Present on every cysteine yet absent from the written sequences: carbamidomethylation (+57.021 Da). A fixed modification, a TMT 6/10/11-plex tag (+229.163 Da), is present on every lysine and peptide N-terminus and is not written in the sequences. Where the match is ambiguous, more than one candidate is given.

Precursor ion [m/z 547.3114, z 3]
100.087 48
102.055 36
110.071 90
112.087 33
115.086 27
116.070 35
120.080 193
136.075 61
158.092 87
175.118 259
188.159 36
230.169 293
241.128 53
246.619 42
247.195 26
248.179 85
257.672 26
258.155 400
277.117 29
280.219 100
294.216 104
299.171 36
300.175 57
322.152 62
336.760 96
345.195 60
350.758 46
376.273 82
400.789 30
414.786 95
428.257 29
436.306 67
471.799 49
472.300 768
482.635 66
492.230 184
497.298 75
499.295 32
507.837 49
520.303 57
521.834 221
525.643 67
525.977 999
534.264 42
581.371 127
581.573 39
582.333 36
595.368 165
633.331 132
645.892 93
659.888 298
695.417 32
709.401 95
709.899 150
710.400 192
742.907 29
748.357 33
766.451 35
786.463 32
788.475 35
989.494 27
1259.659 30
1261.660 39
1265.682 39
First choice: KLQDVFEM[+15.9949]R 99%
Modified residues: oxidation on M8
Error: -2.8 ppm
Explained intensity: 61%
Bond coverage: 8 of 8
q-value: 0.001
Observed mass: 1638.912 Da
Labelled peaks:
- 102.055: E immonium
- 112.087: R-NH3 immonium
- 120.080: F immonium
- 158.092: y1-NH3+
- 175.118: y1+
- 230.169: cleaved tag
- 258.155: y2-CH4SO+
- 294.216: b1++
- 322.152: y2+
- 350.758: b2++
- 414.786: b3++
- 472.300: b4++
- 521.834: b5++
- 525.977: parent-CH4SO+++
- 534.264: y4-CH4SO+
- 595.368: b6++
- 633.331: y5-CH4SO+
- 659.888: b7++
- 748.357: y6-CH4SO+
- 989.494: y8-CH4SO+

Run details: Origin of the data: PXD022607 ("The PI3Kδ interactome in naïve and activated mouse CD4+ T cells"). Sample species: Mus musculus. Experimental condition: material: CD4+ T cell blasts; extract: streptavidin affinity purification; mixed: p110δ-AviTag vs control pull-down, unstimulated vs TCR-stimulated. The protease here was trypsin. Note that the data were acquired on Q Exactive Plus with HCD fragmentation.